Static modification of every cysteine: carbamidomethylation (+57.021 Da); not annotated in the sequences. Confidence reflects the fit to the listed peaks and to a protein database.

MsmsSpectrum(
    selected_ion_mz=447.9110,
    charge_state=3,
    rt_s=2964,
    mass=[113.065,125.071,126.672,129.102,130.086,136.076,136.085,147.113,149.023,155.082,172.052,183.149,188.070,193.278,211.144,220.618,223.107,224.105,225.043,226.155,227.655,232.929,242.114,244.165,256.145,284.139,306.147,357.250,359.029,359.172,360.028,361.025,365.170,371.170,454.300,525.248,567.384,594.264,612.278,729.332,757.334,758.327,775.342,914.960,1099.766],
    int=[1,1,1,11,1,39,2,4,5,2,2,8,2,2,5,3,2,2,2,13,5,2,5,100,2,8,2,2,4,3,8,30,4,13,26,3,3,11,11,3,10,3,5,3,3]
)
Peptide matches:
  PWSPGSYLPIPK, 99%
Monoisotopic mass: 1340.7129 Da
Share of listed intensity explained: 76%
Bonds covered: 9 of 11
Measured neutral mass: 1340.711 Da
Residues whose order the peaks leave open: P1-W2, P4-G5
Interpreted peaks: y2 = 244.165 | immonium Y = 136.076 | y4 = 454.300 | b3 = 371.170 | y2-H2O = 226.155 | b6 = 612.278 | y1-H2O = 129.102 | b6-H2O = 594.264 | b7-H2O = 757.334 | b2 = 284.139 | internal LP-CO = 183.149 | internal LP = 211.144 | internal SPG = 242.114 | b7 = 775.342 | y4++ = 227.655 | y1 = 147.113 | b5 = 525.248 | y5 = 567.384 | internal SPG-H2O = 224.105 | a2 = 256.145 | internal PG = 155.082 | y3 = 357.250 | y1-NH3 = 130.086

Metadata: The analysed material came from Homo sapiens. Digestion enzyme: trypsin. Acquired with HCD fragmentation.